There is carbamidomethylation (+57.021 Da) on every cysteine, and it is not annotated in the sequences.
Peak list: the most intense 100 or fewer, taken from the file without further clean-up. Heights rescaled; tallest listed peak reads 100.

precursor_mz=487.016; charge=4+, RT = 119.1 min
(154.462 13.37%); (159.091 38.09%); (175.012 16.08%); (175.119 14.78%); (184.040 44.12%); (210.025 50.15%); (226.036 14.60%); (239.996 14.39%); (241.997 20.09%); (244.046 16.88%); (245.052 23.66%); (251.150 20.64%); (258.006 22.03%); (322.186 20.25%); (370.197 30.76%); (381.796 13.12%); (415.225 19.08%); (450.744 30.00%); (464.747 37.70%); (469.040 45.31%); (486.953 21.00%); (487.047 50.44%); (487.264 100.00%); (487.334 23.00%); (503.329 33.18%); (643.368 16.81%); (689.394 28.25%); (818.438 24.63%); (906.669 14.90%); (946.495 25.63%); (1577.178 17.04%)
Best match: HIHLAAWAVQEADSLKR
Conf.: high
Modified residues: none; Matched intensity: 40%; Backbone bonds with an ion: 9 of 16; Precursor neutral mass: 1944.035 Da; Order taken from the database: H1-I2, H3-A6, A12-D13, S14-K16
Peaks accounted for:
* 159.091 = immonium W
* 175.119 = y1
* 251.150 = b2
* 322.186 = b6++
* 370.197 = b3-H2O
* 415.225 = b7++
* 450.744 = b8++
* 464.747 = y8-H2O++
* 503.329 = y4
* 643.368 = b6
* 689.394 = y6
* 818.438 = y7
* 946.495 = y8

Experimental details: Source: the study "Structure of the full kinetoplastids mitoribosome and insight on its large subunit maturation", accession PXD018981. Species in the dataset: Leishmania tarentolae and Trypanosoma cruzi cruzi. The proteins were cleaved with trypsin. Mass spectrometer used: Q Exactive.